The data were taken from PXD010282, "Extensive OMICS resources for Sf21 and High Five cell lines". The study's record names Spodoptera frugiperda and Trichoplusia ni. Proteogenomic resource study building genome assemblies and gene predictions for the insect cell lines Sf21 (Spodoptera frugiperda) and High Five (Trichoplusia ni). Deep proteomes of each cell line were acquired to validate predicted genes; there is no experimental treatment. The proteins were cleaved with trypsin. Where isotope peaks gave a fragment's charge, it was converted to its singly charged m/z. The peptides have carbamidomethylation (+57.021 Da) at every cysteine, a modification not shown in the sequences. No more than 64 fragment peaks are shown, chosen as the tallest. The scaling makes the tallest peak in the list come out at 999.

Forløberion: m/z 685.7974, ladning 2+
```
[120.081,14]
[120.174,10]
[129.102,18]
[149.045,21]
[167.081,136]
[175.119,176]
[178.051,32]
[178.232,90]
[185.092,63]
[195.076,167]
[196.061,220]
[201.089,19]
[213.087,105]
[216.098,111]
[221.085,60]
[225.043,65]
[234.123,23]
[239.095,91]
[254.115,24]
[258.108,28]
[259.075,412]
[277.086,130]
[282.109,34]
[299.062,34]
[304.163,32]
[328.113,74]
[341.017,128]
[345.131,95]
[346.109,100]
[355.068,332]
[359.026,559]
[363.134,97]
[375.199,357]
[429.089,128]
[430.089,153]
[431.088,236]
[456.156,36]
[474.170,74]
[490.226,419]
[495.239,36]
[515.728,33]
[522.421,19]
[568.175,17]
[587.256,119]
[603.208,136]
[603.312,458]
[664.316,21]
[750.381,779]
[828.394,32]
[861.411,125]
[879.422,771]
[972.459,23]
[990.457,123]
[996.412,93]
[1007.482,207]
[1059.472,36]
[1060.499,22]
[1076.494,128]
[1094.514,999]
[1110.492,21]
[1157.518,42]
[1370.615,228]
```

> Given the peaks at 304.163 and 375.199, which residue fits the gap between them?
The match is alanine (A): gap 71.036, residue mass 71.037.

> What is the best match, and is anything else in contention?
EM(ox)SQEFLDAER
How sure: very strong, 99%

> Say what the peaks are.
175.12,y1
304.16,y2
375.20,y3
490.23,y4
603.31,y5
750.38,y6
879.42,y7
1007.48,y8
1094.51,y9
277.09,b2
861.41,y7-H2O
990.46,y8-NH3
495.24,y8-H2O++
1076.49,y9-H2O
213.09,b2-CH4SO
259.08,b2-H2O
346.11,b3-H2O
474.17,b4-H2O
603.21,b5-H2O
201.09,internal AE
216.10,internal SQ
258.11,internal QE
363.13,internal M(ox)SQ
120.08,immonium F